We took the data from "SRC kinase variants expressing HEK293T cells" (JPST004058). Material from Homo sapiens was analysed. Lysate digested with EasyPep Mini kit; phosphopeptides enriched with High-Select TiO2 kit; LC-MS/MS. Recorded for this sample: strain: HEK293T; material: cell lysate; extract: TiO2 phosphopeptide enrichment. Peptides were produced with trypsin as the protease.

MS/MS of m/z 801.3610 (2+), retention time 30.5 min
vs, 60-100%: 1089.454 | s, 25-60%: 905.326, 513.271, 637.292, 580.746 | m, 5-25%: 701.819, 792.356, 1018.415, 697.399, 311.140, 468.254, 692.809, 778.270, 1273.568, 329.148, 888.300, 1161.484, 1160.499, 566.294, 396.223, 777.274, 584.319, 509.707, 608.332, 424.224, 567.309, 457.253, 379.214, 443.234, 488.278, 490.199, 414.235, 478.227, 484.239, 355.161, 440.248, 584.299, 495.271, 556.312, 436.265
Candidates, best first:
- EAQLAALQY(ph)EEEK (99%)
Modified residues: phosphorylation on Y9
Chemical formula: C66H105N16O28P
Theoretical neutral mass: 1600.7022 Da
Intensity explained: 64%
Bond coverage: 6 of 12
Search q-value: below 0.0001
Peaks accounted for: {"311.14": "b3-18", "329.15": "b3", "424.22": "b4-18", "509.71": "y7^2+", "513.27": "b5", "556.31": "a6", "566.29": "b6-18", "580.75": "y9^2+", "584.30": "b6", "637.29": "y10^2+", "692.81": "y11-17^2+", "697.40": "b7", "777.27": "y5", "792.36": "precursor-18^2+", "888.30": "y6-17", "905.33": "y6", "1018.42": "y7", "1089.45": "y8", "1160.50": "y9", "1273.57": "y10"}